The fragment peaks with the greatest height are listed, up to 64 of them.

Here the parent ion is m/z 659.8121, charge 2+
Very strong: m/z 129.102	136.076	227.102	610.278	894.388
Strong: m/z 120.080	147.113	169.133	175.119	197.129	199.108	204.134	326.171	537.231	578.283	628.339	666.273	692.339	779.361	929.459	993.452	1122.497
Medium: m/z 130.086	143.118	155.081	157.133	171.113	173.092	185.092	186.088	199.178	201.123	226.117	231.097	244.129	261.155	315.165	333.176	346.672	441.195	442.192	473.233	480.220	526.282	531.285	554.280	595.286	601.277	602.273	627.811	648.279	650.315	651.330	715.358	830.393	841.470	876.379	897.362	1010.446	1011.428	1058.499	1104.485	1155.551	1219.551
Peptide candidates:
- VPEVDLEGM(ox)EGK	0.99
Calculated monoisotopic mass: 1317.6122 Da; Error: -2.0 ppm; Explained intensity: 69%; Backbone bonds with an ion: 10 of 11
Identified fragments: 610.278 -> y11++ | 227.102 -> PE internal | 129.102 -> y1-H2O | 894.388 -> y8 | 993.452 -> y9 | 199.108 -> PE-CO internal | 1122.497 -> y10 | 326.171 -> b3 | 147.113 -> y1 | 197.129 -> b2 | 578.283 -> y11-CH4SO++ | 929.459 -> y9-CH4SO | 537.231 -> y5 | 169.133 -> a2 | 666.273 -> y6 | 204.134 -> y2 | 779.361 -> y7 | 830.393 -> y8-CH4SO | 441.195 -> PEVD internal | 130.086 -> y1-NH3 | 1058.499 -> y10-CH4SO | 1219.551 -> y11 | 333.176 -> y3 | 1155.551 -> y11-CH4SO | 715.358 -> y7-CH4SO | 473.233 -> y5-CH4SO | 315.165 -> y3-H2O | 1104.485 -> y10-H2O | 554.280 -> PEVDL internal | 601.277 -> y11-H2O++ | 876.379 -> y8-H2O | 627.811 -> parent-CH4SO++

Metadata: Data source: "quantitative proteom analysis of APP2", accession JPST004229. Sample from Arabidopsis thaliana. Protease for the digest: trypsin. Recorded with HCD fragmentation (instrument: Orbitrap Exploris 480).